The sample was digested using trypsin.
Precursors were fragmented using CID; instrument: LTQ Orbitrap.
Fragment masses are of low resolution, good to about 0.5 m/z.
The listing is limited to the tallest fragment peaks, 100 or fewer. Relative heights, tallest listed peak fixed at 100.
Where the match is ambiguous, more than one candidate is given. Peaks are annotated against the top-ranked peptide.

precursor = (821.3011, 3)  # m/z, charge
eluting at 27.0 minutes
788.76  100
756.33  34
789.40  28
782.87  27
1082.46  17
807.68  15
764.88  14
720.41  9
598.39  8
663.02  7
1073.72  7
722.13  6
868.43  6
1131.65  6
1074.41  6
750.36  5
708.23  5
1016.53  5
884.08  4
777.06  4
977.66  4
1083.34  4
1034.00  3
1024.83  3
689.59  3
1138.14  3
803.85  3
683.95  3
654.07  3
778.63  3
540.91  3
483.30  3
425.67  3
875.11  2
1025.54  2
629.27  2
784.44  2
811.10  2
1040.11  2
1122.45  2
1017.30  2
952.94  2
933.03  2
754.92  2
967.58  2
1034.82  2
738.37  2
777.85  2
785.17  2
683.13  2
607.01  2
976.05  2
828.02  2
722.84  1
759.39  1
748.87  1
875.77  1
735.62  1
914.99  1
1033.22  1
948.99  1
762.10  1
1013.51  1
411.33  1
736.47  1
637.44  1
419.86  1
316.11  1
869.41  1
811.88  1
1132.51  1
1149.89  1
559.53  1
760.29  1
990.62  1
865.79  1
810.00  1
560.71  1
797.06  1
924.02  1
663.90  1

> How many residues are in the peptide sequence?
Length: 19 residues.

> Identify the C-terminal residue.
Lysine, i.e. K.

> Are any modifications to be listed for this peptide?
Yes, this peptide has phosphorylation on S4 and phosphorylation on S7.

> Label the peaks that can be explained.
{"540.91": "y8²⁺", "663.02": "y10²⁺", "720.41": "y11²⁺", "868.43": "y13²⁺", "1131.65": "y17²⁺", "1138.14": "b9", "1016.53": "b16²⁺", "884.08": "y14-H3PO4²⁺", "1024.83": "y16-H3PO4²⁺", "1082.46": "y17-H3PO4²⁺", "629.27": "b6-H3PO4", "788.76": "precursor-H3PO4³⁺"}

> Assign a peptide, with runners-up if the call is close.
SLDS[+79.9663]DES[+79.9663]EDEDDDYQQKRK (prob. 98%)

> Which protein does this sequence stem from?
28 kDa heat- and acid-stable phosphoprotein (Pdap1, Q3UHX2), residues 57 to 75.

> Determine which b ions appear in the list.
b9 and b16.

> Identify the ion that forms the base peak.
m/z 788.76 = precursor-H3PO4³⁺; the whole peptide after loss of phosphoric acid.

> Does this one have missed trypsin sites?
Count: 2. Location: after K17 and R18.